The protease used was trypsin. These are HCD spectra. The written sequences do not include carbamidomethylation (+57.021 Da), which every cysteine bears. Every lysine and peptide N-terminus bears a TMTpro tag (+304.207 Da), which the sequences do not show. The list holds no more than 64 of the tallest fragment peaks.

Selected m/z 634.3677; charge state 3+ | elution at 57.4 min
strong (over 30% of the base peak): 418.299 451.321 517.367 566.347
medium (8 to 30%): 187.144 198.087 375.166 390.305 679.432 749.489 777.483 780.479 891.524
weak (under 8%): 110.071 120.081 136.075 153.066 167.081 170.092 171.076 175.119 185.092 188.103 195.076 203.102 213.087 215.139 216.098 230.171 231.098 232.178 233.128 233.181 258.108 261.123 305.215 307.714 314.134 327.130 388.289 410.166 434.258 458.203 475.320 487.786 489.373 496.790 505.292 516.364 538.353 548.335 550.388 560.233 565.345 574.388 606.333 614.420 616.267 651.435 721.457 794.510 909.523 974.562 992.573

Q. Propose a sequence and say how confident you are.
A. IVPYNTETLDK (confidence 0.99)

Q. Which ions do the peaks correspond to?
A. 136.08 imm. Y | 187.14 internal TL-CO | 188.10 internal NT-CO | 198.09 internal NT-H2O | 203.10 internal TE-CO | 213.09 internal TE-H2O | 215.14 internal TL | 216.10 internal NT | 231.10 internal TE | 233.13 internal PY-CO | 261.12 internal PY | 305.22 cleaved tag | 375.17 internal PYN | 390.31 a1 | 418.30 b1 | 451.32 y1 | 489.37 a2 | 517.37 b2 | 548.34 y2-H2O | 566.35 y2 | 614.42 b3 | 679.43 y3 | 749.49 a4 | 777.48 b4 | 780.48 y4 | 891.52 b5 | 909.52 y5 | 974.56 b6-H2O | 992.57 b6

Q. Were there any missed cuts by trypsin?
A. The peptide contains none.